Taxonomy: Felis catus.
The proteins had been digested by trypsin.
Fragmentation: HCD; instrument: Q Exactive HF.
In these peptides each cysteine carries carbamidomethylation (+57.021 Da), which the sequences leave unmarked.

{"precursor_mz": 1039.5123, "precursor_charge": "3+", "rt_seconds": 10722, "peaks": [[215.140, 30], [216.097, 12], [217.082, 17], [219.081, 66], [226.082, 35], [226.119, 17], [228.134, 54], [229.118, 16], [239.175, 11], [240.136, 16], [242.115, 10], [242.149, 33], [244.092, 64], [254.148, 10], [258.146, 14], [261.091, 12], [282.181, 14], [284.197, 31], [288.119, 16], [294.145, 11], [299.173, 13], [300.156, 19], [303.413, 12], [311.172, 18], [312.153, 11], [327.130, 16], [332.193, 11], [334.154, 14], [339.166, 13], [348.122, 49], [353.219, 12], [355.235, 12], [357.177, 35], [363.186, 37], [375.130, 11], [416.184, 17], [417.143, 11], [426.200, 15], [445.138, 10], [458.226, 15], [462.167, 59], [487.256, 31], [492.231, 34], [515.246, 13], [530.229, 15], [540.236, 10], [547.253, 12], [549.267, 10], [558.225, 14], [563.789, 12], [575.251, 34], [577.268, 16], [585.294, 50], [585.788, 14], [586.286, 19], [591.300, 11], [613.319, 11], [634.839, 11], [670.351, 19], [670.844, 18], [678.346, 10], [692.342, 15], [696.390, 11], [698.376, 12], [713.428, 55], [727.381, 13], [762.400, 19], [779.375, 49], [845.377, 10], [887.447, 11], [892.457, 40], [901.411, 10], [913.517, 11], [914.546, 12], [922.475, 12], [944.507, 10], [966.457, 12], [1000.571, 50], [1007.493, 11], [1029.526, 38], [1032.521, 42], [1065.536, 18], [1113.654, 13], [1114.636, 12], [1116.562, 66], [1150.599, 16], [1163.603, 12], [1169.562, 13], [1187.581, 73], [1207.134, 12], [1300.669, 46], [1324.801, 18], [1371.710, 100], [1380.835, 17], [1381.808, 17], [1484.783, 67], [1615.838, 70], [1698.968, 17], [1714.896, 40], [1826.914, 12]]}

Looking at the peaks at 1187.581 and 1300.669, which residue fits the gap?
The interval measures 113.088 and matches leucine or isoleucine (L/I), residue mass 113.084.

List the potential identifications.
#1 SMENIELGLSEAQVMLALASHLSTVESEK - 99%

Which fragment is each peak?
m/z 363.19: y3 +SEK
m/z 492.23: y4 +E
m/z 591.30: y5 +V
m/z 692.34: y6 +T
m/z 779.38: y7 +S
m/z 892.46: y8 +L
m/z 1029.53: y9 +H
m/z 1116.56: y10 +S
m/z 1187.58: y11 +A
m/z 1300.67: y12 +L
m/z 1371.71: y13 +A
m/z 1484.78: y14 +L
m/z 1615.84: y15 +M
m/z 1714.90: y16 +V
m/z 1065.54: y20^2+
m/z 1150.60: y22^2+ +GL
m/z 1207.13: y23^2+ +L
m/z 219.08: b2 +SM
m/z 348.12: b3 +E
m/z 462.17: b4 +N
m/z 575.25: b5 +I
m/z 258.15: y2-H2O
m/z 1169.56: y11-H2O
m/z 585.29: y11-H2O^2+
m/z 585.79: y11-NH3^2+
m/z 445.14: b4-NH3
m/z 558.23: b5-NH3
m/z 547.25: a5
m/z 216.10: internal-EN-CO
m/z 217.08: internal-SE
m/z 226.08: internal-EN-H2O
m/z 228.13: internal-NI
m/z 229.12: internal-VE
m/z 244.09: internal-EN
m/z 261.09: internal-ME
m/z 284.20: internal-LGL
m/z 288.12: internal-SEA
m/z 299.17: internal-AQV
m/z 300.16: internal-ELG
m/z 339.17: internal-ENI-H2O
m/z 357.18: internal-ENI
m/z 375.13: internal-MEN
m/z 586.29: y11-NH3^2+ iso1

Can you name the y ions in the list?
y3, y4, y5, y6, y7, y8, y9, y10, y11, y12, y13, y14, y15, y16, y20, y22 and y23.

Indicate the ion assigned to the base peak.
The identity of the m/z 1371.710 peak is y13: the last 13 residues (ALASHLSTVESEK), charge 1+.

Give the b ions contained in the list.
b2, b3, b4 and b5.

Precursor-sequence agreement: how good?
From the calculated m/z, 1039.5212, an error of -8.5 ppm follows.